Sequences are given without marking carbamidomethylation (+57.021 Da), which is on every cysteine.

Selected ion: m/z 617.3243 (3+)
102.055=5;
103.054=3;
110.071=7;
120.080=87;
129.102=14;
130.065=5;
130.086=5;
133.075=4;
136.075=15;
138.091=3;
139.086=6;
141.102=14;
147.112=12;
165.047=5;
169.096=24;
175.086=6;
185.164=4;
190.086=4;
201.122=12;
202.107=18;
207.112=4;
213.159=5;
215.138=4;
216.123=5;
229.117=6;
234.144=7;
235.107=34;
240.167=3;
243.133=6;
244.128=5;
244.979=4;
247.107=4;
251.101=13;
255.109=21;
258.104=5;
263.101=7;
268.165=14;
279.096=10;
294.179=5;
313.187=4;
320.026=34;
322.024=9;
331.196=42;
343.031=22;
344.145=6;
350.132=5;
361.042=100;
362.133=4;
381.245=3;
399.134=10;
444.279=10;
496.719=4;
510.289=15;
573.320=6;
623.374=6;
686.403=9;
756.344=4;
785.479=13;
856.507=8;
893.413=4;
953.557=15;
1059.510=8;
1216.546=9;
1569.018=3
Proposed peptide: VEDYTAAFPAVLEIPSK
Conf.: 0.99
Could also be: none
Modifications: none
Formula: C86H132N18O27
Error: +0.1 ppm
Explained intensity: 42%
Cleavages seen: 11 of 16
Source protein: V-type proton ATPase subunit F (DASC09_011190, A0AAV5QHF5)
Fragment annotation: [(102.06, "immonium E"), (120.08, "immonium F"), (129.10, "y1-H2O"), (130.09, "y1-NH3"), (136.08, "immonium Y"), (147.11, "y1"), (201.12, "a2"), (229.12, "b2"), (234.14, "y2"), (244.13, "internal TAA"), (268.17, "internal PAV"), (313.19, "y3-H2O"), (331.20, "y3"), (344.15, "b3"), (381.25, "internal PAVL"), (444.28, "y4"), (510.29, "internal PAVLE"), (573.32, "y5"), (623.37, "internal PAVLEI"), (686.40, "y6"), (785.48, "y7"), (856.51, "y8"), (953.56, "y9")]

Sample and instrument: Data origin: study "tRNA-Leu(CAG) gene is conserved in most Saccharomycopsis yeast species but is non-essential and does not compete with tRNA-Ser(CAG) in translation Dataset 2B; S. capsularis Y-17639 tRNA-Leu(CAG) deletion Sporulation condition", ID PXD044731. Organism: Saccharomycopsis capsularis. Experimental condition: strain: NRRL Y-17639; genotype: tRNA-Leu(CAG) deletion; material: cells; treatment: sporulation condition; medium: YM agar; time: 24 days at 25 °C. For digestion, trypsin was used. Analysis was carried out on Q Exactive. The software merged each recognised isotope cluster into one peak at charge 1.